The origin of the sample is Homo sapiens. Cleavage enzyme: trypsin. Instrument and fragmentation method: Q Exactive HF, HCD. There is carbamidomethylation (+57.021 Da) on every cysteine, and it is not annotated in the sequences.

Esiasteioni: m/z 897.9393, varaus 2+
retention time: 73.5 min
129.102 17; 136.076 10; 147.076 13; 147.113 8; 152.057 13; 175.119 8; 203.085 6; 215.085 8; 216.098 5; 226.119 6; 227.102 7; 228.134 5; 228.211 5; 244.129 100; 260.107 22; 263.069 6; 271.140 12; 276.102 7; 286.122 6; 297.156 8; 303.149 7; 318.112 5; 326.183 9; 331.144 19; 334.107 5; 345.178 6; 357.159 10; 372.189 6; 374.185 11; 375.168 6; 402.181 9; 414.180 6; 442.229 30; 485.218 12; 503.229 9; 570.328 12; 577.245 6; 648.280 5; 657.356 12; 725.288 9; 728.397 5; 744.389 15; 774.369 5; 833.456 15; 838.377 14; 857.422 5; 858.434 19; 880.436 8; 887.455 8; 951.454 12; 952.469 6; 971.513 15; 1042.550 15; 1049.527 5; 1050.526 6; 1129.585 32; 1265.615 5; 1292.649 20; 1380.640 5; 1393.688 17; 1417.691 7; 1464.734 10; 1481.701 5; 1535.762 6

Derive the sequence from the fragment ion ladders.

A precursor at m/z 897.9393 with charge 2+ means a neutral mass of 1793.864 Da.

From a start of water plus a proton (19.018), the y ions read from the C-terminal end:
y1 147.076: +128.058 = Q
y2 244.129: +97.053 = P
y3 345.178: +101.049 = T
y4 442.229: +97.051 = P
y5 570.328: +128.099 = K
y6 657.356: +87.028 = S
y7 744.389: +87.033 = S
y8 858.434: +114.045 = N
y9 971.513: +113.079 = L/I
y10 1042.550: +71.037 = A
y11 1129.585: +87.035 = S
y12 1292.649: +163.064 = Y
y13 1393.688: +101.039 = T
y14 1464.734: +71.046 = A
y15 1535.762: +71.028 = A
From the last y ion up to MH+: 259.11 = possibly C(+57.02) + V, or M + Q

Here is the b series, read from the N-terminus and starting from a proton (1.007):
b ion 260.107: +259.100 = possibly C(+57.02) + V, or M + Q
b ion 331.144: +71.037 = A
b ion 402.181: +71.037 = A
b ion 503.229: +101.048 = T

Putting the steps together: {259.100}AATYSALNSSKPTPQ. This is not a full sequence. L is written for L/I.

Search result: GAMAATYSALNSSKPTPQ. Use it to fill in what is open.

GAM weighs 259.099, for the gap of 259.100.
Calculated mass 1793.862 Da; observed 1793.864 Da.

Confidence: very high
Peak assignments: {"136.08": "immonium Y", "147.08": "y1", "203.09": "int. AM", "226.12": "y2-H2O", "227.10": "y2-NH3", "228.13": "int. LN", "244.13": "y2", "260.11": "b3", "303.15": "a4", "331.14": "b4", "345.18": "y3", "374.19": "a5", "375.17": "int. MAAT", "402.18": "b5", "442.23": "y4", "485.22": "b6-H2O", "503.23": "b6", "570.33": "y5", "648.28": "b7-H2O", "657.36": "y6", "744.39": "y7", "858.43": "y8", "971.51": "y9", "1042.55": "y10", "1129.59": "y11", "1292.65": "y12", "1393.69": "y13", "1464.73": "y14", "1535.76": "y15"}